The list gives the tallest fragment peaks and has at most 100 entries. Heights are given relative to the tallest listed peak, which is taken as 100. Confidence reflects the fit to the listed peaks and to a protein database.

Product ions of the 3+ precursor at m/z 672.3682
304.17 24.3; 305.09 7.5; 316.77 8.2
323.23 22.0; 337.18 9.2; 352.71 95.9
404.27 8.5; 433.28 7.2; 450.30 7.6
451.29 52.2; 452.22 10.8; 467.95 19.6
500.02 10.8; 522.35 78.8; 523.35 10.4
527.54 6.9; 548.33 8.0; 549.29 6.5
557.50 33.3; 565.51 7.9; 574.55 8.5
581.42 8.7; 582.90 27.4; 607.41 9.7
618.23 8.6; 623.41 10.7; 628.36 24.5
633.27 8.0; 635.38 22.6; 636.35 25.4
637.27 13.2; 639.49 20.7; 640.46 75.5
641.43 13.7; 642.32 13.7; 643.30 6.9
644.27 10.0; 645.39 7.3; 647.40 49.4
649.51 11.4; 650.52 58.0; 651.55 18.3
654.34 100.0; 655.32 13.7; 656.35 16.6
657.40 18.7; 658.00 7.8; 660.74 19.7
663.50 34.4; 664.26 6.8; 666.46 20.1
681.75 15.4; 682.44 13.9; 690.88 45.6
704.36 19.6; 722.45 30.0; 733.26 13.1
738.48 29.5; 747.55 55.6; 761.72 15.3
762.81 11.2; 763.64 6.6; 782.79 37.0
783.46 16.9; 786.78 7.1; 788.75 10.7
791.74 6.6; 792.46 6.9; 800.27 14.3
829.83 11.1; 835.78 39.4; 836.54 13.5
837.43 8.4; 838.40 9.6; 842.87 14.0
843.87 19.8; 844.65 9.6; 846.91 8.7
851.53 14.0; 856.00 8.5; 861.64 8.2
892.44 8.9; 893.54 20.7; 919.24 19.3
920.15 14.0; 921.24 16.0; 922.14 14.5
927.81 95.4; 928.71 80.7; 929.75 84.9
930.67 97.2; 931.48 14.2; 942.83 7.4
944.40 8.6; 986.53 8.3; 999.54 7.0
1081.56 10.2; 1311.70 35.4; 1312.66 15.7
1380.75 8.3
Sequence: [TMTpro]-QRN[Deamidated]TETEESLAK[TMTpro] (very strong)
Mods: a TMTpro tag on the N-terminus, deamidation on N3 and a TMTpro tag on K12
Molecular formula: C72[13C]14H145N19[15N]4O31
Cleavages seen: 7 of 11
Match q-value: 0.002
Organism: Rattus norvegicus
Residues the ladder does not order: Q1-N3, T4-E5, T6-E7
Annotation: 352.71 [b3^2] | 451.29 [y1] | 452.22 [y1 iso1] | 467.95 [b5^2] | 522.35 [y2] | 523.35 [y2 iso1] | 582.90 [b7^2] | 635.38 [y3] | 647.40 [b8^2] | 656.35 [y9^2] | 666.46 [precursor-18^3] | 690.88 [b9^2] | 704.36 [b3] | 722.45 [y4] | 738.48 [b10-18^2] | 747.55 [b10^2] | 782.79 [b11^2] | 851.53 [y5] | 1081.56 [y7] | 1311.70 [y9] | 1312.66 [y9 iso1] | 1380.75 [b9]

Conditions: The sample was prepared from Rattus norvegicus. Recorded for this sample: strain: Sprague Dawley; material: supraoptic nucleus (neuronal cell bodies); group: treatments mixed within TMT plex: control and 48 h water deprivation; fraction: 12. Proteolysis: trypsin. Instrument: Orbitrap Fusion Lumos (fragmentation by CID). Expect fragment mass errors of up to 0.5 m/z.